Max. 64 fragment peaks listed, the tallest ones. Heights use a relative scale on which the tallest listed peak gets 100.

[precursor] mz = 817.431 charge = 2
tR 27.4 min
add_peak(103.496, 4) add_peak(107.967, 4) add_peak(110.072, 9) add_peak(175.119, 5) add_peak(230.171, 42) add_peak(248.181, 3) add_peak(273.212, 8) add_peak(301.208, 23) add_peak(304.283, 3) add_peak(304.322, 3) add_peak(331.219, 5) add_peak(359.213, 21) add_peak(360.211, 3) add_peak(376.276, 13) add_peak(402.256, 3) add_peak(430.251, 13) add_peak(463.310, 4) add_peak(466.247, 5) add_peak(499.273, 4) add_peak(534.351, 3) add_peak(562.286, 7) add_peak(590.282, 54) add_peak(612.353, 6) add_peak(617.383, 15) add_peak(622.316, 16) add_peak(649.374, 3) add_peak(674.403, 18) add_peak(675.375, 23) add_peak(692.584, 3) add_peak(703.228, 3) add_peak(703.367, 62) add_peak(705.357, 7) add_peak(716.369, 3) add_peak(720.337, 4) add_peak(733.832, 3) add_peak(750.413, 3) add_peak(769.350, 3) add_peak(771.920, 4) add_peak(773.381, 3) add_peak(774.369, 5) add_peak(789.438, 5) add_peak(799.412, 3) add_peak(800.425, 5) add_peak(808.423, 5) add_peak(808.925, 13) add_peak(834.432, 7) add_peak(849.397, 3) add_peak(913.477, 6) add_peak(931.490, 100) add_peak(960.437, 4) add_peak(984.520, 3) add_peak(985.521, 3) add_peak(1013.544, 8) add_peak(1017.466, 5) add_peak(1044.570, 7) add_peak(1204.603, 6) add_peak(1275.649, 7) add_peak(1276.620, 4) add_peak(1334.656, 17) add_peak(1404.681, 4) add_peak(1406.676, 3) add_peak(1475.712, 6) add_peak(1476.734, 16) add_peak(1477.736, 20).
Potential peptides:
  [+229.1629]-EAC[+57.0215]IPC[+57.0215]GPGSK[+229.1629] (99%)
Explained intensity: 63% | Backbone bonds with an ion: 9 of 10 | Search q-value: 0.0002 | Organism: Rattus norvegicus | Observed mass: 1632.847 Da | Order taken from the database: P8-G9
Ion assignments:
m/z 931.490: y7
m/z 703.367: b4
m/z 590.282: b3
m/z 230.171: intact tag
m/z 675.375: a4
m/z 359.213: b1
m/z 674.403: y5
m/z 617.383: y4
m/z 430.251: b2
m/z 376.276: y1
m/z 1275.649: y10
m/z 562.286: a3
m/z 1044.570: y8
m/z 834.432: y6
m/z 913.477: y7-H2O
m/z 1204.603: y9
m/z 800.425: b5
m/z 331.219: a1
m/z 1017.466: b7
m/z 466.247: y7²⁺
m/z 808.423: precursor-H2O²⁺
m/z 463.310: y2
m/z 402.256: a2

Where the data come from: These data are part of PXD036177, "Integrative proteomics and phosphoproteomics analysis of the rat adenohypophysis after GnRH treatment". The sample was prepared from Rattus norvegicus. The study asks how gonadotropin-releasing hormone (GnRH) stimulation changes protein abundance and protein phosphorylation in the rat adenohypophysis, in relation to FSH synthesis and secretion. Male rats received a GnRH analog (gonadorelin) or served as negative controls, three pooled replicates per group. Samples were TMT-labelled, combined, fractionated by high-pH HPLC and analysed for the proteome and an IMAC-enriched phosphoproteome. Conditions of this sample: material: adenohypophysis; multiplexed conditions: negative control and GnRH (gonadorelin) treated. Enzymatic digestion was performed using trypsin. The instrument in this experiment was Q Exactive HF; ions were fragmented by HCD.